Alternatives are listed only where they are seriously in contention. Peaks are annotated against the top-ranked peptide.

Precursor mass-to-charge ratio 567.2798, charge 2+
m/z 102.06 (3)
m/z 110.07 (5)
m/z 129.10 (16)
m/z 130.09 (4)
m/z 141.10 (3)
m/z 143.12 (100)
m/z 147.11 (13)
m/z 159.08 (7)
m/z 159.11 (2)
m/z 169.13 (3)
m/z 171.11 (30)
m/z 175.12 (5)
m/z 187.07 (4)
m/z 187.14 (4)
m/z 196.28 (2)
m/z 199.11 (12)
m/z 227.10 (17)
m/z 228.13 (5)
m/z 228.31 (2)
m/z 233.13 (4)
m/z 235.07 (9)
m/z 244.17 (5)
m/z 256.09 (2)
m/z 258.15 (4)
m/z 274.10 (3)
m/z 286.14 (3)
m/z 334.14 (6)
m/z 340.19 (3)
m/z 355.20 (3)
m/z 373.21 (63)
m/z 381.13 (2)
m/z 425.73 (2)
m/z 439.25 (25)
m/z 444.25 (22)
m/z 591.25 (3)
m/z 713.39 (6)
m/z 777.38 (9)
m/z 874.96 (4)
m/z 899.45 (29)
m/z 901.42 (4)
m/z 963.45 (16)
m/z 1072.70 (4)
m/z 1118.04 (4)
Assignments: 147.11: y1, 373.21: y3, 444.25: y4, 777.38: y7, 963.45: y9, 171.11: b2, 228.13: b3, 591.25: b6, 129.10: y1-18, 130.09: y1-17, 258.15: y2-18, 355.20: y3-18, 713.39: y7-64, 899.45: y9-64, 143.12: a2, 159.08: internal-GE-28, 187.07: internal-GE, 199.11: internal-PE-28, 227.10: internal-PE, 235.07: internal-SM[Oxidation], 256.09: internal-GES-18, 274.10: internal-GES, 286.14: internal-VGE, 334.14: internal-SM[Oxidation]V, 102.06: imm(E)
Peptide: AVGESM[Oxidation]VAPEK
Certainty: secure, 99%
Lower-ranked matches: none
PTMs: oxidation on M6 | Error: +1.4 ppm | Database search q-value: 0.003 | Protein: UDP-glucose 4-epimerase (HMPREF9195_00895, A0AA87TFC4) | Measured neutral mass: 1132.545 Da | Order taken from the database: A1-V2, S5-M6, P9-E10

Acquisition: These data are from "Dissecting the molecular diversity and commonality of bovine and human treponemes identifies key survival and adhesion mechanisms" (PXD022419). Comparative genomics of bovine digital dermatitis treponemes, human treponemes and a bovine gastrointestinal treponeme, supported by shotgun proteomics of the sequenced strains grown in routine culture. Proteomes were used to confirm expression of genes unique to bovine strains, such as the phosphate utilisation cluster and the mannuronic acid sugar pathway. Experimental condition: organism: Treponema sp. T19; material: cell pellet. For digestion, trypsin was used. The measurements were made on Q Exactive.